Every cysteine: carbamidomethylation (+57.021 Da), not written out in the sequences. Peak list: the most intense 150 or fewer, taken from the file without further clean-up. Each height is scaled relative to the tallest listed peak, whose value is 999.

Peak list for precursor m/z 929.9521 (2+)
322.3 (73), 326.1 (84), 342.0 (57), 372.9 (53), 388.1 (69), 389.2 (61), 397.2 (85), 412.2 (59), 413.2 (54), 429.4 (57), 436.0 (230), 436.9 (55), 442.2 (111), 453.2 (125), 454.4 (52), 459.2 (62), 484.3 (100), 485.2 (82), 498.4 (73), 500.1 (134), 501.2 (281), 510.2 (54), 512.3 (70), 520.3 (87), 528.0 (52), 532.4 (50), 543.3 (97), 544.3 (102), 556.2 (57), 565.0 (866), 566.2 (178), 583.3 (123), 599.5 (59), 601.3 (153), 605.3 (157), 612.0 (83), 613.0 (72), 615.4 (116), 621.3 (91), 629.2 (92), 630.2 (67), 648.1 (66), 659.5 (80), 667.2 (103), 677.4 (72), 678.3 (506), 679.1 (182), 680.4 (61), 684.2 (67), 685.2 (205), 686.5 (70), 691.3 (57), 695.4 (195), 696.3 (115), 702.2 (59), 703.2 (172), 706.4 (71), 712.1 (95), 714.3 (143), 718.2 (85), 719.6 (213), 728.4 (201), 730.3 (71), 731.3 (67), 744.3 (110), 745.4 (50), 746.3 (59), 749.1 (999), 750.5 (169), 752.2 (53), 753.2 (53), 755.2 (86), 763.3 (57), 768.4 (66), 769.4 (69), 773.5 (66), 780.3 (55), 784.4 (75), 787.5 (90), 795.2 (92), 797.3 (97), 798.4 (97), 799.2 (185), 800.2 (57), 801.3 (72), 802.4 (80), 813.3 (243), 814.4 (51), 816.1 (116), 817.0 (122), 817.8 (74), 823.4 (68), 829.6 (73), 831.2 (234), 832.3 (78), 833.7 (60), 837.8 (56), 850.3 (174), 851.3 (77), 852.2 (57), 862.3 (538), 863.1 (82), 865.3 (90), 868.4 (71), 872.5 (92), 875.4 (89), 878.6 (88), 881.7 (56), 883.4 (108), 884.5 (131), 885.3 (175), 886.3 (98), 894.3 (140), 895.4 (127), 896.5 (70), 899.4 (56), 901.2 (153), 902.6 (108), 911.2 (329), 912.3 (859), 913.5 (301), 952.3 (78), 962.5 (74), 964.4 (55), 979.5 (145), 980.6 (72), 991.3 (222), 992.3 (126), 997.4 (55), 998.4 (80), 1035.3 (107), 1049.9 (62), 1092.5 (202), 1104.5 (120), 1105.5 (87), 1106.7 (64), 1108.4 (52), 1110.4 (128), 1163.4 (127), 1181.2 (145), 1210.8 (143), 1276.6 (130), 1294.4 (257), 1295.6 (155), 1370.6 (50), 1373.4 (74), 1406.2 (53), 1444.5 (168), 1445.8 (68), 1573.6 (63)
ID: not identified

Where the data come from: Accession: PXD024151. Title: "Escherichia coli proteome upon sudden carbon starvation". Species: Escherichia coli. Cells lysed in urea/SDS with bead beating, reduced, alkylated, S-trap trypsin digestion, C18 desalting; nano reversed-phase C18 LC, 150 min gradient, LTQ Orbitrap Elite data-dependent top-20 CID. The sample: material: cells. The protease used was trypsin. Recorded with CID fragmentation (instrument: LTQ Orbitrap Elite). Fragments were measured at unit resolution, so match them within 0.5 m/z.